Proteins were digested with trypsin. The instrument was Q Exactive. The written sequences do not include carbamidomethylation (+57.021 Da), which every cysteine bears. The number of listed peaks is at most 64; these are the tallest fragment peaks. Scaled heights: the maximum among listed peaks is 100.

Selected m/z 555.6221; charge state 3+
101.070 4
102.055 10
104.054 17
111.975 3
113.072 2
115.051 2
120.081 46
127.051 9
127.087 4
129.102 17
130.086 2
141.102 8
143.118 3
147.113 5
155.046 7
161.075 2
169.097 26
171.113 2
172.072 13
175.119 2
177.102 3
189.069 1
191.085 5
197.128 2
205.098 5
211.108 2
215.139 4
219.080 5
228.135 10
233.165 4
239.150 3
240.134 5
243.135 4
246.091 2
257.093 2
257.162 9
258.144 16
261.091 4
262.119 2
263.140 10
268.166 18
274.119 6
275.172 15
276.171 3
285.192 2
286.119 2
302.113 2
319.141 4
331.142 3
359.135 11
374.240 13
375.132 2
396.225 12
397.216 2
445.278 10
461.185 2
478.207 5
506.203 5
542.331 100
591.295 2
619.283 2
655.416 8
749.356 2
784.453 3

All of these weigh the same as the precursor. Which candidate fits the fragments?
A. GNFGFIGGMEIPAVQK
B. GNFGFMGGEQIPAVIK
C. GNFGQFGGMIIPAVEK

Option A, GNFGFIGGMEIPAVQK. Matched b and y ion counts: 9 for A, 3 for B and 3 for C.

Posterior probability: 99%
Labelled peaks: 101.070 Imm-Q; 102.055 Imm-E; 104.054 Imm-M; 115.051 int. GG; 120.081 Imm-F; 129.102 y1-H2O; 130.086 y1-NH3; 141.102 int. PA-CO; 143.118 int. IG-CO; 147.113 y1; 155.046 b2-NH3; 161.075 int. GM-CO; 169.097 int. PA; 171.113 int. IG; 172.072 b2; 177.102 int. FG-CO; 189.069 int. GM; 205.098 int. FG; 215.139 int. EI-CO; 228.135 int. VQ; 243.135 int. EI; 246.091 int. GGM; 257.162 y2-H2O; 258.144 y2-NH3; 261.091 int. ME; 262.119 int. NF; 268.166 int. PAV; 275.172 y2; 302.113 b3-NH3; 319.141 b3; 359.135 b4-NH3; 374.240 y3; 375.132 int. GGME; 396.225 int. PAVQ; 445.278 y4; 506.203 b5-NH3; 542.331 y5; 619.283 b6-NH3; 655.416 y6; 784.453 y7